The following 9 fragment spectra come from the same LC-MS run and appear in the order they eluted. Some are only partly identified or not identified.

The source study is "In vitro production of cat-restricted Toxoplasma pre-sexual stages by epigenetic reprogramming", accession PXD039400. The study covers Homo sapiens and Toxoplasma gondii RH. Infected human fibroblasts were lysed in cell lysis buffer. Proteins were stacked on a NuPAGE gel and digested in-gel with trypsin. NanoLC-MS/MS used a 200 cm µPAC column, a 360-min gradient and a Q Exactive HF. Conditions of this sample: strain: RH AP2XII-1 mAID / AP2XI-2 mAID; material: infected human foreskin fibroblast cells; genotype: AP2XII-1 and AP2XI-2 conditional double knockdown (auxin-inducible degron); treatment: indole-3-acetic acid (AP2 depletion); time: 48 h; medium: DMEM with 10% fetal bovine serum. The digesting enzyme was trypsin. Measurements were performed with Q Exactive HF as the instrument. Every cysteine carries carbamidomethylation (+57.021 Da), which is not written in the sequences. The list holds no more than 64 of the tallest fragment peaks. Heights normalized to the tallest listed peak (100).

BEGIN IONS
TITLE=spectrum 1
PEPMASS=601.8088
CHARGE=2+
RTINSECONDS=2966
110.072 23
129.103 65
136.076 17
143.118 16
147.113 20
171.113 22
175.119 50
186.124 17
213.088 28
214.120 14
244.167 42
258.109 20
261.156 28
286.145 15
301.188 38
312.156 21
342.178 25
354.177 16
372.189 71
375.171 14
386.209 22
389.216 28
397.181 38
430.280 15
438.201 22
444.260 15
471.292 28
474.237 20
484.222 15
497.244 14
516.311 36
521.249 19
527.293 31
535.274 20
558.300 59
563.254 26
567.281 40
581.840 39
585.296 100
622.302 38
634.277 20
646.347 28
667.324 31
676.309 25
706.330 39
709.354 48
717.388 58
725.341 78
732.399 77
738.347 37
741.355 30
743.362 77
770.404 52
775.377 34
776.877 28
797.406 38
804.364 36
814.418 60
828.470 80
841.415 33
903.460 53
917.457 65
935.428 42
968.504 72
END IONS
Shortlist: {"VAEGEVM(+15.99)GAVPK": 0.99}
Modified residues: oxidation on M7
Molecular formula: C51H87N13O18S
Stretches of unproven order: V1-A2, G4-E5, G8-V10
Peak annotations: b6 585.296; y10-CH4SO 968.504; y1-H2O 129.103; y7 717.388; y9 903.460; y2 244.167; b6-H2O 567.281; y5 471.292; b2 171.113; y1 147.113; a2 143.118

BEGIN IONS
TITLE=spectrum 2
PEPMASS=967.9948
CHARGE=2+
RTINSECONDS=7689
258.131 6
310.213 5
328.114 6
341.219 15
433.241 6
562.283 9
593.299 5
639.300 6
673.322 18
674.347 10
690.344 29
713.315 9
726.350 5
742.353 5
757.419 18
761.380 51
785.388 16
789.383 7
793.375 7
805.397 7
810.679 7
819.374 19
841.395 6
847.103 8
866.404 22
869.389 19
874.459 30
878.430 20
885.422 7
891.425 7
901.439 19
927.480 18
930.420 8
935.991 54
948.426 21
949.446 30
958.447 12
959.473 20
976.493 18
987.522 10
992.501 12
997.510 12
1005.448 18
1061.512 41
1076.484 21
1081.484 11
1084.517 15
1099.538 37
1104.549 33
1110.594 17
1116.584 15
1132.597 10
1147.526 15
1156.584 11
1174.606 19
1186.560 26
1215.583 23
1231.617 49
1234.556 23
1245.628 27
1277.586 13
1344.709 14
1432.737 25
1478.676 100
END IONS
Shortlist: {"KLDM(+15.99)SLDELIAQENATK": 0.99}
Modified residues: oxidation on M4
Molecular formula: C81H139N21O31S
Stretches of unproven order: K1-S5, N14-K17
Peak annotations: parent-CH4SO++ 935.991; y7 761.380; y11 1231.617; b9 1061.512; y8 874.459; y6 690.344; b11 1245.628; b8 948.426; parent-NH3++ 959.473; b10 1174.606; y6-NH3 673.322; y10 1116.584; y12 1344.709; b10-H2O 1156.584; y5 562.283; b8-H2O 930.420; y4 433.241

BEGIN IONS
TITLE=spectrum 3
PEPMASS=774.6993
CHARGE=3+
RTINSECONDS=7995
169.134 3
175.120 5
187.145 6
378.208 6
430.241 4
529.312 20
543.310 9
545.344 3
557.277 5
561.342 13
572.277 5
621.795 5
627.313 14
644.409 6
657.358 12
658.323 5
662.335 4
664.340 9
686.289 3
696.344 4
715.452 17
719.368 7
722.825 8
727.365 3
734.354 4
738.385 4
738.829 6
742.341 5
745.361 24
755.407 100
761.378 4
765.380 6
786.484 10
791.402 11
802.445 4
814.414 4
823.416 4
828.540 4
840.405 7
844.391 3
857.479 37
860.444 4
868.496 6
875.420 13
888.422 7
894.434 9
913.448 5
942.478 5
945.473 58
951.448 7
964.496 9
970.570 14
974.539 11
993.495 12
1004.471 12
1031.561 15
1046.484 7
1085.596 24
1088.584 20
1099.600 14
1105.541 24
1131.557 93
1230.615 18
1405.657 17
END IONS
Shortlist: {"TIQDLM(+15.99)QACDDFIPEPERK": 0.90}
Modified residues: oxidation on M6
Molecular formula: C98H156N26O35S2
Stretches of unproven order: T1-A8, C9-F12, P14-E15, P16-K19
Peak annotations: y6 755.407; y4 529.312; y11 1405.657; a2 187.145; y7 868.496; y6++ 378.208; y9-NH3++ 557.277; y6-NH3 738.385

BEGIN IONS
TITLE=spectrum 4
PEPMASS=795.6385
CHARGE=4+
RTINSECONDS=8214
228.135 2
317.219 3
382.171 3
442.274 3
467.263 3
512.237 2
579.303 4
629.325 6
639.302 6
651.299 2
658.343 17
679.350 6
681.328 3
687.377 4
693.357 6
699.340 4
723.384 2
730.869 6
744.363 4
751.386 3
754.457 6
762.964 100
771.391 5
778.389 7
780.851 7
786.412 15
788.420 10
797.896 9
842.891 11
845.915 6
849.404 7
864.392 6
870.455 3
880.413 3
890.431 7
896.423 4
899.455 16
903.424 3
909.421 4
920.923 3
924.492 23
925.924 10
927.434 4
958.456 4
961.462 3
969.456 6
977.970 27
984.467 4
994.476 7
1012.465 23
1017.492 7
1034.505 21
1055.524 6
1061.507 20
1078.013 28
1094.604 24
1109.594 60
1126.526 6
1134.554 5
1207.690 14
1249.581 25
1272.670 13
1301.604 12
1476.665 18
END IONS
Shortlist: {"GNLGGIAVDDISINNHISQEDCAKPADLDK": 0.90}
Modified residues: only the fixed ones
Molecular formula: C132H215N39O50S
Stretches of unproven order: G1-V8, I13-N14, N15-I17, S18-D21, C22-K24, P25-K30
Peak annotations: y19++ 1078.013; y22++ 1249.581; y18++ 1034.505; y13 1476.665; y6 658.343; b25-NH3++ 1301.604; y9 1017.492; y20++ 1134.554; y16++ 920.923; b5-NH3 382.171; internal-PADLD 512.237; internal-LGG 228.135

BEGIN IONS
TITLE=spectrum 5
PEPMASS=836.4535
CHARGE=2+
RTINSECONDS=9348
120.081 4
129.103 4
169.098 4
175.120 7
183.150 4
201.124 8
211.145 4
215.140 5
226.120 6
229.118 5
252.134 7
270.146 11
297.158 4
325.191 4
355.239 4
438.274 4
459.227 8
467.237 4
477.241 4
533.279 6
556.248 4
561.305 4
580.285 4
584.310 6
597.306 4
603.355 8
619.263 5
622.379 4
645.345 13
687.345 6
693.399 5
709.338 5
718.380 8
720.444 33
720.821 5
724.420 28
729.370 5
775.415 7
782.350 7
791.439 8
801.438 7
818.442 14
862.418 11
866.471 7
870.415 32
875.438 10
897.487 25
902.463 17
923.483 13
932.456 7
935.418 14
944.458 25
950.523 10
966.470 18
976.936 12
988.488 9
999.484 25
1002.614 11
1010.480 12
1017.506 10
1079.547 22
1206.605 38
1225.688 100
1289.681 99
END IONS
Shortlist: {"APTLPLLTM(+15.99)DVQGATK": 0.90}
Modified residues: oxidation on M9
Molecular formula: C73H126N18O24S
Stretches of unproven order: A1-P2, P5-L6, T8-M9, V11-K16
Peak annotations: y12-CH4SO 1225.688; y12 1289.681; y10 1079.547; y9 966.470; y9-CH4SO 902.463; y12++ 645.345; b3 270.146; y7 718.380; y6 603.355; b3-H2O 252.134; internal-PLLTM(+15.99)D 687.345; y1-H2O 129.103; b2 169.098

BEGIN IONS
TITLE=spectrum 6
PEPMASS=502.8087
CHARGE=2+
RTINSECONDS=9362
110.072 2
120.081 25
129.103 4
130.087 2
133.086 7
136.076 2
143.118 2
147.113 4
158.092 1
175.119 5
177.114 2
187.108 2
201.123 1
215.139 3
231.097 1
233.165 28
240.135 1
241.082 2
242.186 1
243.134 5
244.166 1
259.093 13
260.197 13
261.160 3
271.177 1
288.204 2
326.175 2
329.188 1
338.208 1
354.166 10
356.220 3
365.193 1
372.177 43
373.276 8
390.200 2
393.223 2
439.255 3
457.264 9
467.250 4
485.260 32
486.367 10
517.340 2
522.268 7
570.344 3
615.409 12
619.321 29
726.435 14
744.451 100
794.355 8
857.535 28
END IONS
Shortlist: {"FIEELILK": 0.50, "FLEEIILK": 0.50}
Peak annotations, assuming the first: y6 744.451; internal-IEE 372.177; internal-IEEL 485.260; a2 233.165; y7 857.535; immonium F 120.081; y6-H2O 726.435; y2 260.197; internal-EE 259.093; y5 615.409; internal-IEE-H2O 354.166; y4 486.367; internal-IE 243.134; y1 147.113; y1-H2O 129.103; b2 261.160; internal-IE-CO 215.139; internal-ELI 356.220; b3 390.200; y1-NH3 130.087; internal-EE-H2O 241.082; y2-H2O 242.186; internal-ELI-H2O 338.208; internal-EE-CO 231.097

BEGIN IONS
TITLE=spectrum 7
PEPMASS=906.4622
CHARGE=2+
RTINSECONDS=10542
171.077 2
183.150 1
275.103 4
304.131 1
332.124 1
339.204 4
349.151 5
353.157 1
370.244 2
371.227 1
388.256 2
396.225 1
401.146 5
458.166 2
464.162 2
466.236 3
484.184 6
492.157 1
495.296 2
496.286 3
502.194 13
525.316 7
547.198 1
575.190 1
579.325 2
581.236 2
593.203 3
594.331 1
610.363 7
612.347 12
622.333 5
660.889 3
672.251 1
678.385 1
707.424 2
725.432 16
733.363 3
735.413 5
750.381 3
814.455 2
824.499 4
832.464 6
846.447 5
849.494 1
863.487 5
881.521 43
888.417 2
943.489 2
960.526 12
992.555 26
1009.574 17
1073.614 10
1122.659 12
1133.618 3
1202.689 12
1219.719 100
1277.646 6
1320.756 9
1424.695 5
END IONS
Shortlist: {"(-17.03)-QYGCTPLQGVLSHQLK": 0.99}
Modified residues: cyclisation to pyroglutamate on the N-terminus
Molecular formula: C80H126N22O24S
Stretches of unproven order: Q1-Y2, Q14-K16
Peak annotations: y11 1219.719; y8 881.521; y9-NH3 992.555; y9 1009.574; y6 725.432; y5 612.347; y10 1122.659; y11-NH3 1202.689; y12 1320.756; y4 525.316; y11++ 610.363; y7 824.499; internal-PLQ 339.204; b2 275.103; b5 593.203; y12++ 660.889; y9-H2O++ 496.286; internal-PLQGV 495.296; y3 388.256; y3-H2O 370.244; a4 464.162; y6-H2O 707.424; internal-PLQG 396.225; b3 332.124; internal-SHQ 353.157; b6-H2O 672.251; b5-H2O 575.190; b4 492.157; y5-H2O 594.331; a3 304.131; y3-NH3 371.227

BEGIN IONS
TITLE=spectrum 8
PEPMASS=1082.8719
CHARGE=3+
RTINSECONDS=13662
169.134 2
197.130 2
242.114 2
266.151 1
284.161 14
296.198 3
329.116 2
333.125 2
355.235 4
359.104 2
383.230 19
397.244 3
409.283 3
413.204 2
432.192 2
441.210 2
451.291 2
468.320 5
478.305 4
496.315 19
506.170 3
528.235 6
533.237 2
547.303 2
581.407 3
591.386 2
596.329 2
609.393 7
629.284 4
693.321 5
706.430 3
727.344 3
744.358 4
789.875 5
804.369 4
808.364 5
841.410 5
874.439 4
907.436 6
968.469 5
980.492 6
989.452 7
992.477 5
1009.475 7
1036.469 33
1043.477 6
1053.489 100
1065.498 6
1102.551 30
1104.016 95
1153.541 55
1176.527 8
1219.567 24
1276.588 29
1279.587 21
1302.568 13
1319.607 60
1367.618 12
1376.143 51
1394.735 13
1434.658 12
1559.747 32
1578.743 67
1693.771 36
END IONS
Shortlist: {"SPVVLLSNMVTPSEVDGELKDEVREECSK": 0.90}
Modified residues: only the fixed ones
Molecular formula: C136H228N36O51S2
Stretches of unproven order: S1-V3, S7-M9, P12-V15, G17-L19, K20-D21, R24-K29
Peak annotations: y18++ 1053.489; y19++ 1104.016; y13 1578.743; y23++ 1319.607; y20++ 1153.541; y24++ 1376.143; y14 1693.771; y8 1036.469; y10 1279.587; b4 383.230; b5 496.315; b3 284.161; y24-NH3++ 1367.618; b6 609.393; y7 907.436; y6 808.364; a5 468.320; y13++ 789.875; a4 355.235; b5-H2O 478.305; internal-PVV 296.198; internal-PVVL 409.283; a6 581.407; internal-PV 197.130; b6-H2O 591.386; internal-PSEV 413.204; internal-SNM 333.125; internal-PV-CO 169.134; internal-SNMV 432.192; b3-H2O 266.151

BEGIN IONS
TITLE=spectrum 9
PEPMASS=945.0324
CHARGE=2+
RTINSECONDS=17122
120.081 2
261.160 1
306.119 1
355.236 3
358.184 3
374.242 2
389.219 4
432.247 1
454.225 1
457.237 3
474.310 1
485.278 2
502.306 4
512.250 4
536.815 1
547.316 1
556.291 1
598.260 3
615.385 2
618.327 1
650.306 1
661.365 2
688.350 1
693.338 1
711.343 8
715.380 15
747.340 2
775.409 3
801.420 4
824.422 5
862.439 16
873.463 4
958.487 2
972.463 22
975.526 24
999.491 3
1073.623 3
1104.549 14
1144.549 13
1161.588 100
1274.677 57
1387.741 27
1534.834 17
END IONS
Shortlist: {"ILQFLLGELSNNATSLR": 0.99}
Modified residues: none
Molecular formula: C84H141N23O26
Stretches of unproven order: I1-Q3, G7-E8, A13-R17
Peak annotations: y11 1161.588; y12 1274.677; y13 1387.741; y9 975.526; y14 1534.834; y8 862.439; y11-NH3 1144.549; b4 502.306; internal-LQF 389.219; b3 355.236; y7 775.409; y9-NH3 958.487; internal-FLL 374.242; b5 615.385; b4-NH3 485.278; immonium F 120.081; y6 661.365; internal-FL 261.160; a4 474.310; y5 547.316